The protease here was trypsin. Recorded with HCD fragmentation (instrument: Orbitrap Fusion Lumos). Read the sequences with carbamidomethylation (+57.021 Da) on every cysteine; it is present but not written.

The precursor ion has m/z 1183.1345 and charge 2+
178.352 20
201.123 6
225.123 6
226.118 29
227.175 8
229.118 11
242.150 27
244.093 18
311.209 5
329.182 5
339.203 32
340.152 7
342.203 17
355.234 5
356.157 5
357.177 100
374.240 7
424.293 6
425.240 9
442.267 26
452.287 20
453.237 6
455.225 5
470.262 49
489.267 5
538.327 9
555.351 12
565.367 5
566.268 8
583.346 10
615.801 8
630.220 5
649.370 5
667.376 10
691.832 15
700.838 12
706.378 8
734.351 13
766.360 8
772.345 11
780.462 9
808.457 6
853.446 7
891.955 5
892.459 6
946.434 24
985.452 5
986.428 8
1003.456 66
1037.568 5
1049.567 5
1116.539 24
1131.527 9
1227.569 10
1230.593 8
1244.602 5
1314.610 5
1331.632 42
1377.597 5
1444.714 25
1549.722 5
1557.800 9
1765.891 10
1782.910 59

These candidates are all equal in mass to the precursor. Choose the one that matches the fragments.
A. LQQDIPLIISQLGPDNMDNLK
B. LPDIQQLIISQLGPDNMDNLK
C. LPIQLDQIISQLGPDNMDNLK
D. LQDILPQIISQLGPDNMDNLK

LQDILPQIISQLGPDNMDNLK, option D. b and y ions matched in the spectrum: 12 for A, 11 for B, 13 for C and 17 for D.

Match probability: 90%
Assignments: 201.123 = internal-IS, 225.123 = b2-NH3, 226.118 = internal-PQ, 227.175 = internal-IL, 229.118 = internal-DI, 242.150 = b2, 244.093 = internal-QD, 329.182 = a3, 339.203 = internal-LPQ, 340.152 = b3-NH3, 342.203 = internal-DIL, 355.234 = internal-QII, 357.177 = b3, 374.240 = y3, 442.267 = a4, 452.287 = internal-ILPQ, 453.237 = b4-NH3, 470.262 = b4, 489.267 = y4, 555.351 = a5, 583.346 = b5, 667.376 = internal-PQIISQ, 734.351 = y6, 780.462 = a7, 808.457 = b7, 891.955 = y16 2+, 892.459 = y16 2+ M+1, 946.434 = y8, 985.452 = y9-H2O, 986.428 = y9-NH3, 1003.456 = y9, 1116.539 = y10, 1227.569 = y11-NH3, 1244.602 = y11, 1314.610 = y12-NH3, 1331.632 = y12, 1444.714 = y13, 1557.800 = y14, 1765.891 = y16-NH3, 1782.910 = y16
Likely co-fragmented peptide: RPASNMDPYVVTSMIAETTILG (2+, m/z 1183.59): 772.345 = b7, 1131.527 = b10, 1230.593 = b11, 1549.722 = b14